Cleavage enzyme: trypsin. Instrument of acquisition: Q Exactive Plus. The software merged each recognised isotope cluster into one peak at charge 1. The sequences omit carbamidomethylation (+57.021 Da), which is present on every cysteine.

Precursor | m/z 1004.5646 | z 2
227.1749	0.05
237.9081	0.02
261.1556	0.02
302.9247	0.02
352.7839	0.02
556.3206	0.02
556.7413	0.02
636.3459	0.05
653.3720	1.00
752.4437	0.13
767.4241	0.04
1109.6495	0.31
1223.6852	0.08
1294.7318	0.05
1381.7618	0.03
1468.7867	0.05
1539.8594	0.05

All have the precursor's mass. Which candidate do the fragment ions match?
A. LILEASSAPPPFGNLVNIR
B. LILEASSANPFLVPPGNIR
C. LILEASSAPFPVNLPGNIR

Option B: LILEASSANPFLVPPGNIR. How many b and y ions does each candidate match? 5 for A, 9 for B and 6 for C.

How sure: 99%
Fragment matches: y6 = 653.3720, y10 = 1109.6495, y7 = 752.4437, y11 = 1223.6852, y14 = 1468.7867, y12 = 1294.7318, y6-NH3 = 636.3459, b2 = 227.1749, b8-H2O = 767.4241, y13 = 1381.7618, y5 = 556.3206